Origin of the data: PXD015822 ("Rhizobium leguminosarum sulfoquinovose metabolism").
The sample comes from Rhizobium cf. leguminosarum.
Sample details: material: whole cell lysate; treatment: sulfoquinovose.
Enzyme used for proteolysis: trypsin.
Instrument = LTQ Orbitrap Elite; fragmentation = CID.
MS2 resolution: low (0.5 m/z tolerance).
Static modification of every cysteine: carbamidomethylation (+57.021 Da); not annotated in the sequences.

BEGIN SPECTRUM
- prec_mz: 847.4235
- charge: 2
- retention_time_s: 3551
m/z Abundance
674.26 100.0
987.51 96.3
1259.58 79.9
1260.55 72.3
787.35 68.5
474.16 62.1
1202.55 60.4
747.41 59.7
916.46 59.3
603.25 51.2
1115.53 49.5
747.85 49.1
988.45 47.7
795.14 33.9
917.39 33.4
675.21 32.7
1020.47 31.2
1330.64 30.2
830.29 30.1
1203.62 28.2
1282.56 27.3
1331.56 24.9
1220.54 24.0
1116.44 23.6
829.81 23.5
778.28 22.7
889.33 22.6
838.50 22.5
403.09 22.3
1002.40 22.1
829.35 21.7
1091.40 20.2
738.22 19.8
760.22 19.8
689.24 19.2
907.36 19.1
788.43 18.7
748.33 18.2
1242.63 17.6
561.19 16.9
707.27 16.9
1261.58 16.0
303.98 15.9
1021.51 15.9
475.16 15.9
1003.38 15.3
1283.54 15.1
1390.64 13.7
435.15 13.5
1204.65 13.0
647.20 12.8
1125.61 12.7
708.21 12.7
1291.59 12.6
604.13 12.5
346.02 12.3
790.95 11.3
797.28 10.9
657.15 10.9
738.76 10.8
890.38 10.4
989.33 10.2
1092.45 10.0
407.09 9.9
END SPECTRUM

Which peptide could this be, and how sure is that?
LSYAGSQAEIAEAVER
How sure: 0.99

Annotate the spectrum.
303.98  y2
403.09  y3
603.25  y5
674.26  y6
787.35  y7
916.46  y8
987.51  y9
1115.53  y10
1202.55  y11
1259.58  y12
1330.64  y13
747.41  y14 2+
790.95  y15 2+
435.15  b4
707.27  b7
778.28  b8
907.36  b9
1020.47  b10
1091.40  b11
1220.54  b12
1291.59  b13
1390.64  b14
561.19  b6-H2O
689.24  b7-H2O
889.33  b9-H2O
1002.40  b10-H2O
407.09  a4
474.16  y4 or b5-H2O
838.50  p-H2O 2+
604.13  y5 13C
675.21  y6 13C
788.43  y7 13C
917.39  y8 13C
988.45  y9 13C
1003.38  b10-H2O 13C
1021.51  b10 13C
1092.45  b11 13C
1116.44  y10 13C
1203.62  y11 13C
1260.55  y12 13C
1331.56  y13 13C

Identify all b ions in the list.
b4, b7, b8, b9, b10, b11, b12, b13 and b14.

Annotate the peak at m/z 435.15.
m/z 435.15: b4, the first 4 residues (LSYA), charge 1+.

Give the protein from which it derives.
aspartate transaminase (A4A59_04710, A0A154IBW3, Rhizobium leguminosarum), residues 364 to 379; it is shared, with other genes numbering 15.

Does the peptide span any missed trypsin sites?
None.